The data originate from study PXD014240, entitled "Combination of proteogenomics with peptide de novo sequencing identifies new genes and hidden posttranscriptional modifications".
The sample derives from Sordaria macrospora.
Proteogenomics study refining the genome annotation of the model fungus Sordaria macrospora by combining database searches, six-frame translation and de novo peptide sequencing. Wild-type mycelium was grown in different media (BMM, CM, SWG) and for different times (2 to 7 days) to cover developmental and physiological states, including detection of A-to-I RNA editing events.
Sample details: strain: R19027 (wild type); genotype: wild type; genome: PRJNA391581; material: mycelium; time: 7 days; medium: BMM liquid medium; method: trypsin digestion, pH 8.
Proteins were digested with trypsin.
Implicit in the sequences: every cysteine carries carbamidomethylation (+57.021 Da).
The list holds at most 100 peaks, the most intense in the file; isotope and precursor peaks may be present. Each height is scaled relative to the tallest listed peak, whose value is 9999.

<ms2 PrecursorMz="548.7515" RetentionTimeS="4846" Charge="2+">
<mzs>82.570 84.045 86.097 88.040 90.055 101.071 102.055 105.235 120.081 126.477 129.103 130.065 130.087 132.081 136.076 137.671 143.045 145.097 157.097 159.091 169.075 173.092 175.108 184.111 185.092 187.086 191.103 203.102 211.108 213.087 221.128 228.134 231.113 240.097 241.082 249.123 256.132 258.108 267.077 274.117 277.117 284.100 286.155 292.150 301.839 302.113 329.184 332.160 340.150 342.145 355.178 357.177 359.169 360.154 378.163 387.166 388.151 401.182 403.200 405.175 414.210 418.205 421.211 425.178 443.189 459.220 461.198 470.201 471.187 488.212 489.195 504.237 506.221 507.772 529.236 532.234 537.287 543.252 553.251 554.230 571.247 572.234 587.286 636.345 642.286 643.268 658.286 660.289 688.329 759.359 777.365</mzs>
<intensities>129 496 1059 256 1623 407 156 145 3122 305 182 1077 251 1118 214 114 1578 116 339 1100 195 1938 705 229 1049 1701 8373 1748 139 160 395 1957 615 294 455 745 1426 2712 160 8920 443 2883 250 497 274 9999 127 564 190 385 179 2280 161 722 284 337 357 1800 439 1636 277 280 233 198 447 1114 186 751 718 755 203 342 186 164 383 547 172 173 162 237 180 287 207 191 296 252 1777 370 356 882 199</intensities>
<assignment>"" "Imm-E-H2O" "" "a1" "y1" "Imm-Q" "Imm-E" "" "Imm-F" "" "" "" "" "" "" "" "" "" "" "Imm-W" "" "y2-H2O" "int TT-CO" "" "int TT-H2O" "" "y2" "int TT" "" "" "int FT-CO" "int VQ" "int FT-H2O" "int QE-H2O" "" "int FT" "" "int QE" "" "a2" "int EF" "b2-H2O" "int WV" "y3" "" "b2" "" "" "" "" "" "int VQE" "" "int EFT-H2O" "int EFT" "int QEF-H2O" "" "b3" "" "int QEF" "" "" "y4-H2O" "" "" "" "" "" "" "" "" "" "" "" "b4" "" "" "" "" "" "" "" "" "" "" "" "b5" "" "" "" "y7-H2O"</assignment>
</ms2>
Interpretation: DWVQEFTTA
Confidence: 0.99
Mods: none; Chemical formula: C50H69N11O17; Calculated monoisotopic mass: 1095.4873 Da; Intensity explained: 72%; Cleavages seen: 7 of 8; Protein match: Glucan 1,3-beta-glucosidase (SMACR_08936, A0A8S8ZNZ9); Residues: 42-50; Observed mass: 1095.488 Da; Cleavage: one end was not made by the enzyme; Order taken from the database: D1-W2